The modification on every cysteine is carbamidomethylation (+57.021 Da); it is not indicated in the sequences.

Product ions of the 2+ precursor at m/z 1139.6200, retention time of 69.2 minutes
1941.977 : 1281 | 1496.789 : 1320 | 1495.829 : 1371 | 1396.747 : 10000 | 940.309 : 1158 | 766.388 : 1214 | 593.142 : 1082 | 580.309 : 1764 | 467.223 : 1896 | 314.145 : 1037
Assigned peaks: 1396.747 y14+, 1495.829 y15+, 314.145 b3+, 467.223 b5-NH3+, 580.309 b6-NH3+, 766.388 b7-NH3+
Rank 1: QGQLGIWVPLLGQEAAQIGSGR (prob. 60%) / another sequence or form (prob. 40%)
Measured neutral mass: 2277.225 Da

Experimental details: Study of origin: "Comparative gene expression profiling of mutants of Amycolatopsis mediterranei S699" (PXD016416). Sample organism: Amycolatopsis mediterranei S699. Proteins were cut into peptides with trypsin. Run on Q Exactive.